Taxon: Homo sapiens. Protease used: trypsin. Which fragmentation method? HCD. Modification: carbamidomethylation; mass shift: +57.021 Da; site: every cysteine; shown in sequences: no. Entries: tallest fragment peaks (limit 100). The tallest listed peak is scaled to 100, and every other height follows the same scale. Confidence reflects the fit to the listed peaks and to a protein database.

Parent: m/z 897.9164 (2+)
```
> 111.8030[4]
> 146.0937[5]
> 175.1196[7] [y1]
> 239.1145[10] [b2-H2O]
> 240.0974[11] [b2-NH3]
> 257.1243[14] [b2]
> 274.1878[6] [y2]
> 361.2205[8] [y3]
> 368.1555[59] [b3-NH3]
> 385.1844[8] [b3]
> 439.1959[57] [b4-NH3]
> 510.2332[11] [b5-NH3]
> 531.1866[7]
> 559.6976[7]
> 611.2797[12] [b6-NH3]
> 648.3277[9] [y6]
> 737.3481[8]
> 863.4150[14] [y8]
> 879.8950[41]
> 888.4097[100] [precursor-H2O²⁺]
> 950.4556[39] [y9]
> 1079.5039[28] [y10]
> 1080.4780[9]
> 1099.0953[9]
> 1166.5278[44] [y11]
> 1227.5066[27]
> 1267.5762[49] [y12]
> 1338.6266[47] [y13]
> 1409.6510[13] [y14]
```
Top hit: QQQAATSESSQSEASVR as its M+1 isotope
Posterior probability: 0.90
PTMs: none
Chemical formula: C69H116N24O32
Calculated monoisotopic mass: 1792.8187 Da
Backbone bonds with an ion: 12 of 16
Protein: E3 ubiquitin-protein ligase HUWE1 (HUWE1, Q7Z6Z7)
Residues whose order the peaks leave open: S10-Q11, S12-A14